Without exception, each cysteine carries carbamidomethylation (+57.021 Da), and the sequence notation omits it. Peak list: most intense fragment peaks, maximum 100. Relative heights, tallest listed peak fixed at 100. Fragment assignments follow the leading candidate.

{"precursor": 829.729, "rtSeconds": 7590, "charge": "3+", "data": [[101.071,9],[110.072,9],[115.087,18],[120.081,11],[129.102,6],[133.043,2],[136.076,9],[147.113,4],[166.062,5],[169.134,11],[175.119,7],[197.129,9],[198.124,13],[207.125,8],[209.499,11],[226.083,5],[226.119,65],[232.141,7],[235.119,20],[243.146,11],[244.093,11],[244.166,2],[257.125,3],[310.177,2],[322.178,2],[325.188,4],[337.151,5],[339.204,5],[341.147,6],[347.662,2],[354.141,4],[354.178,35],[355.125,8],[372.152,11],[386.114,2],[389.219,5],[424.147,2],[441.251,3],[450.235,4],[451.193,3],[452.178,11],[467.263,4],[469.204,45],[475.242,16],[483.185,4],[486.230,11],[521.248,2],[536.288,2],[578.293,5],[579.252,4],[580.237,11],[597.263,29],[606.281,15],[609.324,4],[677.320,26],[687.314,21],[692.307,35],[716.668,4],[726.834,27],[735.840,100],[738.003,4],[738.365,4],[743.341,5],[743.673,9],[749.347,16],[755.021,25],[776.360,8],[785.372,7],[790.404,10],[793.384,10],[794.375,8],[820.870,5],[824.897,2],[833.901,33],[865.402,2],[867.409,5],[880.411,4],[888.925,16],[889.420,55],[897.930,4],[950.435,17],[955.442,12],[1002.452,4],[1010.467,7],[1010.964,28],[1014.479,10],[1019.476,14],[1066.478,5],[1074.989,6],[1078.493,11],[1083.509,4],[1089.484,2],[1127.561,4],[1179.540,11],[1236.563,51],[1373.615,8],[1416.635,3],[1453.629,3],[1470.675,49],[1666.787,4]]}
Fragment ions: 735.840 y13²⁺, 226.119 internal PQ, 889.420 y16-NH3²⁺, 1236.563 y11, 1470.675 y13, 469.204 internal PQQD, 354.178 internal PQQ, 833.901 y15²⁺, 597.263 internal PQQDQ, 1010.964 y18-NH3²⁺, 726.834 y13-H2O²⁺, 677.320 y6, 755.021 y20³⁺, 687.314 y12²⁺, 235.119 internal PH, 950.435 y8, 888.925 y16-H2O²⁺, 475.242 y4, 606.281 y5, 1019.476 y18²⁺, 198.124 internal PQ-CO, 955.442 y17²⁺, 372.152 internal QQD, 1078.493 y9, 1179.540 y10, 244.093 internal QD, 790.404 y7, 110.072 imm. H, 101.071 imm. Q, 197.129 a2, 1373.615 y12, 207.125 internal PH-CO, 175.119 y1, 1010.467 y18-H2O²⁺, 232.141 y2, 785.372 y14²⁺, 1074.989 y19-NH3²⁺, 341.147 internal DQP, 578.293 b5, 339.204 internal LPQ, 325.188 internal QPV, 450.235 b4, 897.930 y16²⁺, 1083.509 y19²⁺, 467.263 internal LPQQ, 1666.787 y15, 257.125 internal QQ, 133.043 imm. C(cam), 521.248 internal PHGTQ, 824.897 y15-H2O²⁺, 322.178 b3
Potential peptides:
* (pyro)-QLPQQDQPVPHGTQCLAMGWGR (99%)
PTMs: cyclisation to pyroglutamate on the N-terminus
Molecular formula: C107H163N33O32S2
Cleavages seen: 19 of 21
Source protein: Myeloblastin (PRTN3, P24158)
Position in protein: 138-159
Species: Homo sapiens
Order taken from the database: Q1-L2, G19-W20

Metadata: The biological material was derived from Homo sapiens. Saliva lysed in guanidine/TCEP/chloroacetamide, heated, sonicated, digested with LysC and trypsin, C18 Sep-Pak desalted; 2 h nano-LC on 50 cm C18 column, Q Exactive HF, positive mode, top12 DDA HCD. Tandem mass spectra were obtained by HCD.